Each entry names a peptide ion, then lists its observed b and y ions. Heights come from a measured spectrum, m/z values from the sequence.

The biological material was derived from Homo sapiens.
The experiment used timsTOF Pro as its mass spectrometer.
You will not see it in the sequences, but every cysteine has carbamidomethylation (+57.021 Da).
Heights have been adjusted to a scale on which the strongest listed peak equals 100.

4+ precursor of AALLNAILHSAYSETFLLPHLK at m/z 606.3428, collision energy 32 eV
369.2496 39 b4
484.8000 100 y8++
494.3085 91 y4
538.3166 36 b11++
549.3213 70 y9++
607.3926 55 y5
720.4767 54 y6
867.5451 43 y7
1097.6354 23 y9
1238.6892 29 b12

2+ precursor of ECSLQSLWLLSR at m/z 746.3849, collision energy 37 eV
262.1510 42 y2
375.2350 29 y3
377.1125 100 b3
488.3191 52 y4
490.1966 46 b4
674.3984 35 y5
787.4825 34 y6
818.3713 33 b7
874.5145 31 y7
1002.5731 34 y8
1004.4506 17 b8
1115.6571 36 y9
1202.6892 19 y10

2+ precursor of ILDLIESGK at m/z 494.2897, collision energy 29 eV
227.1754 12 b2
291.1663 26 y3
342.2024 19 b3
420.2089 37 y4
455.2864 35 b4
533.2930 19 y5
646.3770 56 y6
761.4039 99 y7
874.4880 100 y8

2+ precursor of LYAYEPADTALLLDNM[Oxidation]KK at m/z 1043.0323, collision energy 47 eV
511.2551 92 b4
536.2861 70 y4
640.2977 32 b5
764.3971 70 y6
808.3876 100 b7
877.4811 40 y7
1095.4993 67 b10
1277.6770 62 y11
1445.7668 71 y13

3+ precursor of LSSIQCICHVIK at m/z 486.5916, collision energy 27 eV
260.1969 41 y2
288.1554 36 b3
359.2653 71 y3
496.3242 41 y4
529.2677 74 y8++
529.2980 39 b5
585.8098 75 y9++
629.3257 66 y10++
656.3311 66 b11++
656.3549 71 y5
672.8417 100 y11++
769.4389 44 y6
929.4695 63 y7
1057.5281 92 y8

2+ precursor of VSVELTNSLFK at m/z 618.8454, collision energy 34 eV
286.1761 7 b3
294.1812 10 y2
407.2653 12 y3
415.2187 12 b4
494.2973 34 y4
528.3028 7 b5
608.3402 28 y5
629.3505 8 b6
709.3879 99 y6
743.3934 9 b7
822.4720 100 y7
830.4254 17 b8
951.5146 85 y8
1050.5830 45 y9
1137.6150 27 y10

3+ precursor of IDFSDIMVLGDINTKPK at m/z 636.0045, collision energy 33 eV
294.1792 24 y5++
376.1867 19 b3
463.2187 29 b4
578.2457 51 b5
587.3511 60 y5
608.3419 26 y11++
664.8840 48 y12++
691.3297 56 b6
700.4352 53 y6
765.9135 42 y14++
815.4622 4 y7
822.3702 23 b7
839.4476 44 y15++
872.4836 100 y8
896.9611 59 y16++
921.4387 51 b8
985.5677 88 y9
1084.6361 29 y10
1215.6765 28 y11
1328.7606 10 y12

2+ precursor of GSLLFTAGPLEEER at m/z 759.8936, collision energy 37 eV
258.1448 42 b3
304.1616 25 y2
371.2289 44 b4
433.2041 34 y3
518.2973 26 b5
562.2467 22 y4
619.3450 12 b6
675.3308 20 y5
690.3821 21 b7
747.4036 11 b8
772.3835 25 y6
829.4050 100 y7
900.4421 52 y8
1001.4898 19 y9
1086.5830 15 b11
1148.5582 6 y10
1261.6423 23 y11

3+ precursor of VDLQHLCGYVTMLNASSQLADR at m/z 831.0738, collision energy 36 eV
328.1867 88 b3
474.2671 29 y4
537.7805 61 y10++
593.2897 67 b10++
602.3256 44 y5
603.3008 48 y11++
643.8135 42 b11++
653.8246 53 y12++
689.3577 100 y6
706.3882 33 b6
709.3338 54 b12++
765.8758 54 b13++
776.3897 93 y7
813.4012 69 y15++
822.8973 77 b14++
847.4268 40 y8
858.4158 63 b15++
866.4189 27 b7
901.9318 60 b16++
923.4404 68 b8
961.4697 83 y9
1074.5538 62 y10
1086.5037 68 b9
1185.5721 56 b10
1205.5942 44 y11
1286.6198 14 b11
1306.6420 19 y12